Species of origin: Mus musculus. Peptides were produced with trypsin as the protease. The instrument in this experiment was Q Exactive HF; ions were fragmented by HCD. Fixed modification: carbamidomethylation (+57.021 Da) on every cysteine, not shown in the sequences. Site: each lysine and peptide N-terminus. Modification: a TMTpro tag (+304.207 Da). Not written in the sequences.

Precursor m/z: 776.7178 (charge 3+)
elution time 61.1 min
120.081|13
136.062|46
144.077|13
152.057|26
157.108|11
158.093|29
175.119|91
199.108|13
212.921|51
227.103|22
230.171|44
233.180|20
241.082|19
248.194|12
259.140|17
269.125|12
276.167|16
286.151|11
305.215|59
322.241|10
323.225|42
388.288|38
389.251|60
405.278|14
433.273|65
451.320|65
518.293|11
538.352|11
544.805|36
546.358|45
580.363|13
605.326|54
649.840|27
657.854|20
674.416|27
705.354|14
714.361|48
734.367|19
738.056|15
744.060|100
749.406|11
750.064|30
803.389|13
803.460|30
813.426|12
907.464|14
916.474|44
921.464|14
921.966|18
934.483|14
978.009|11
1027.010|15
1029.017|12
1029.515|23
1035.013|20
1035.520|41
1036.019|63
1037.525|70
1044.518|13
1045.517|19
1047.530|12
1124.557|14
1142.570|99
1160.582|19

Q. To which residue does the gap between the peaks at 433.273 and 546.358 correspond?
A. A difference of 113.085 is observed; it matches leucine or isoleucine (L/I), residue mass 113.084.

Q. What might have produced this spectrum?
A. QLQEERPELS(ph)ESELTR (99%)

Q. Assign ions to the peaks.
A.
157.11	y1-H2O
158.09	y1-NH3
175.12	y1
199.11	int PE-CO
227.10	int PE
259.14	y2-NH3
276.17	y2
286.15	int ER
305.22	cleaved tag
389.25	y3
405.28	a1
433.27	b1
518.29	y4
544.81	b6 2+
546.36	b2
605.33	y5
649.84	y11-H3PO4 2+
657.85	b8 2+
674.42	b3
714.36	y12-H3PO4 2+
734.37	y6
744.06	parent-H3PO4 3+
803.39	y7-H3PO4
803.46	b4
813.43	b11-H3PO4 2+
916.47	y8-H3PO4
921.46	b13-H3PO4 2+
921.97	b13-H3PO4 2+ 13C
978.01	b14-H3PO4 2+
1045.52	y9-H3PO4
1142.57	y10-H3PO4

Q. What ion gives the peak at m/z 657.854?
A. m/z 657.854 corresponds to b8 2+, i.e. the first 8 residues (QLQEERPE), charge 2+.

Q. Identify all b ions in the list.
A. b1, b2, b3, b4, b6 and b8.